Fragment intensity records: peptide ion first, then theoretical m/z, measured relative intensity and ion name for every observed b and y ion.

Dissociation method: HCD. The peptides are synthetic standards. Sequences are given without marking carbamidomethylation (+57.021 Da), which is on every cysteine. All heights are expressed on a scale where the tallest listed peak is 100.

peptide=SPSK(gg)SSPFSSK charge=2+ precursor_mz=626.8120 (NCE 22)
```
147.113:8 [y1]
185.092:13 [b2]
234.145:8 [y2]
272.124:4 [b3]
321.177:13 [y3]
491.254:6 [y8^2]
514.262:23 [b4]
534.770:100 [y9^2]
565.298:18 [y5]
583.296:41 [y10^2]
601.294:11 [b5]
652.330:18 [y6]
688.326:12 [b6]
739.362:54 [y7]
932.447:16 [b8]
981.500:17 [y8]
1019.479:11 [b9]
1068.532:22 [y9]
1106.511:10 [b10]
```

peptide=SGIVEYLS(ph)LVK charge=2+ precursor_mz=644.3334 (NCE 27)
```
145.061:5 [b2]
147.113:16 [y1]
246.181:5 [y2]
258.145:100 [b3]
357.213:26 [b4]
359.265:4 [y3]
486.256:15 [b5]
515.765:12 [y8^2]
526.264:14 [y4]
639.348:8 [y5]
649.319:5 [b6]
802.411:46 [y6]
931.454:64 [y7]
1030.522:96 [y8]
```

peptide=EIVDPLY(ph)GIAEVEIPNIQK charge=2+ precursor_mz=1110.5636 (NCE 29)
```
243.134:12 [b2]
275.171:6 [y2]
342.202:2 [b3]
388.255:4 [y3]
457.229:4 [b4]
502.298:4 [y4]
554.282:1 [b5]
599.351:100 [y5]
667.366:5 [b6]
712.435:15 [y6]
841.478:17 [y7]
882.453:35 [y15^2]
910.396:12 [b7]
939.966:1 [y16^2]
940.546:13 [y8]
967.417:5 [b8]
1069.589:13 [y9]
1080.501:7 [b9]
1140.626:28 [y10]
1151.538:3 [b10]
1253.710:2 [y11]
1280.581:8 [b11]
1310.731:26 [y12]
1379.649:3 [b12]
1508.692:2 [b13]
1553.761:7 [y13]
1763.898:6 [y15]
```

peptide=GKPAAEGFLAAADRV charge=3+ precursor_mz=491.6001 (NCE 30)
```
118.086:1 [y1]
186.124:20 [b2]
266.148:6 [y5^2]
274.187:12 [y2]
301.666:5 [y6^2]
306.161:2 [b7^2]
354.214:2 [b4]
358.208:2 [y7^2]
379.695:3 [b8^2]
389.214:17 [y3]
425.251:4 [b5]
436.237:1 [b9^2]
460.251:60 [y4]
531.289:94 [y5]
554.293:4 [b6]
602.326:100 [y6]
611.315:13 [b7]
644.338:7 [y13^2]
715.410:17 [y7]
758.383:42 [b8]
871.467:17 [b9]
919.500:3 [y9]
942.504:5 [b10]
1119.579:2 [y11]
```

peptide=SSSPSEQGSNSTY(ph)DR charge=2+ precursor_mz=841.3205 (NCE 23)
```
175.119:1 [y1]
290.146:2 [y2]
533.176:3 [y3]
575.231:4 [b6]
634.223:2 [y4]
703.289:6 [b7]
710.772:100 [y12^2]
721.255:6 [y5]
754.288:41 [y13^2]
760.311:2 [b8]
797.805:1 [y14^2]
835.298:5 [y6]
847.343:1 [b9]
922.330:5 [y7]
961.386:2 [b10]
979.352:20 [y8]
1107.410:3 [y9]
1236.453:3 [y10]
1323.485:3 [y11]
1420.538:3 [y12]
1507.522:1 [b14]
```

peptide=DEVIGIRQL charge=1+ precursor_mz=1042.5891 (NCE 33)
```
245.077:29 [b2]
260.160:6 [y2]
344.145:44 [b3]
416.262:7 [y3]
457.229:9 [b4]
514.251:26 [b5]
586.367:11 [y5]
627.335:6 [b6]
699.451:9 [y6]
783.436:33 [b7]
798.520:42 [y7]
911.495:10 [b8]
927.562:100 [y8]
```

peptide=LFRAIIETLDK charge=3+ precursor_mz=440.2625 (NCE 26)
```
147.113:27 [y1]
238.639:5 [y4^2]
244.653:5 [b4^2]
261.160:10 [b2]
262.140:32 [y2]
301.195:19 [b5^2]
303.161:1 [y5^2]
357.737:3 [b6^2]
359.703:10 [y6^2]
375.224:18 [y3]
416.245:1 [y7^2]
417.261:5 [b3]
422.258:5 [b7^2]
476.271:56 [y4]
488.298:20 [b4]
529.324:2 [b9^2]
529.814:22 [y9^2]
586.837:1 [b10^2]
601.382:100 [b5]
603.348:78 [y10^2]
605.314:68 [y5]
714.466:19 [b6]
718.398:25 [y6]
831.482:1 [y7]
843.509:5 [b7]
944.556:3 [b8]
```

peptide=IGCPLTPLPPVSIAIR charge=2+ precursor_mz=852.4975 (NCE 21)
```
175.119:4 [y1]
331.143:19 [b3]
359.240:1 [y3]
428.196:3 [b4]
531.837:1 [y10^2]
541.280:13 [b5]
559.356:3 [y5]
582.361:2 [y11^2]
642.328:45 [b6]
687.429:33 [y13^2]
739.381:5 [b7]
767.445:10 [y14^2]
795.955:2 [y15^2]
965.614:2 [y9]
1062.667:100 [y10]
1145.639:1 [b11]
1163.715:15 [y11]
1373.851:13 [y13]
```

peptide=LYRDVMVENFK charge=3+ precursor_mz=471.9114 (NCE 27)
```
147.113:11 [y1]
217.132:19 [b3^2]
274.645:16 [b4^2]
294.181:14 [y2]
318.671:9 [y5^2]
324.179:3 [b5^2]
389.699:2 [b6^2]
408.224:19 [y3]
537.267:53 [y4]
548.283:27 [b4]
569.290:19 [y9^2]
636.335:100 [y5]
647.351:77 [b5]
650.821:66 [y10^2]
767.376:22 [y6]
778.392:56 [b6]
877.460:2 [b7]
```